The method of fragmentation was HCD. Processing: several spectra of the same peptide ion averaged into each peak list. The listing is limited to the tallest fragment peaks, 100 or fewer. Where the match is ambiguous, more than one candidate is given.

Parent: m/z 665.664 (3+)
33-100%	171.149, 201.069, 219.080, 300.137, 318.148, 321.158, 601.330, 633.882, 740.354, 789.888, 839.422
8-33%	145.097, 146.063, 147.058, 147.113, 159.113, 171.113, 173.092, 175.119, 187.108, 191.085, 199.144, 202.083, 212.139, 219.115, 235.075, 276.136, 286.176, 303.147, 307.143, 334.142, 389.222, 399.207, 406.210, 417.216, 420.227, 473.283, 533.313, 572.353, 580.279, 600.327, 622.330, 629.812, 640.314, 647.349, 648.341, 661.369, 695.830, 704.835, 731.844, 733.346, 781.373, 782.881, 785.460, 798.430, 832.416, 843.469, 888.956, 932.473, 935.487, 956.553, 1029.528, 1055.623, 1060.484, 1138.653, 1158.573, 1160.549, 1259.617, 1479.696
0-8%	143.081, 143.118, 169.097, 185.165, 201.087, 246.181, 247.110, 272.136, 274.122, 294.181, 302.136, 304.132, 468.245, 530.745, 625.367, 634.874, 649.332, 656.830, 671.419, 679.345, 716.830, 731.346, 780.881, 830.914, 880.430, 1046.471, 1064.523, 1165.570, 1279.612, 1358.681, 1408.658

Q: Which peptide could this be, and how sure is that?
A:
  MSVVVAENTEHHQLVC(pam)K	99%

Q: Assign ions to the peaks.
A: {"internal VA-CO": 143.118, "y1": 147.113, "internal SV-CO": 159.113, "internal SV-H2O": 169.097, "internal VA": 171.113, "internal VV-CO": 171.149, "internal AE-CO": 173.092, "internal SV": 187.108, "a2": 191.085, "internal VV": 199.144, "b2-H2O": 201.069, "internal AE": 201.087, "b2": 219.080, "internal VC(pam)": 274.122, "internal SVV": 286.176, "b3-H2O": 300.137, "y2-H2O": 303.147, "y2-NH3": 304.132, "b3": 318.148, "y2": 321.158, "a4": 389.222, "b4-H2O": 399.207, "b4": 417.216, "y3": 420.227, "y7++": 468.245, "y4": 533.313, "y10++": 640.314, "y5": 661.369, "y11-H2O++": 695.830, "y11++": 704.835, "y12-H2O++": 731.346, "b13++": 731.844, "y12++": 740.354, "y13-H2O++": 780.881, "y13++": 789.888, "y6": 798.430, "y14-NH3++": 830.914, "y14++": 839.422, "y15++": 888.956, "y16++": 932.473, "y7": 935.487, "y8": 1064.523, "y9": 1165.570, "y10": 1279.612, "y11": 1408.658, "y12": 1479.696}

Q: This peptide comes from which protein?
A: Magnesium-transporting ATPase, P-type 1 (mgtA, P0ABB8), residues 452 to 468.

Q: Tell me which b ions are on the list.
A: b2, b3, b4 and b13.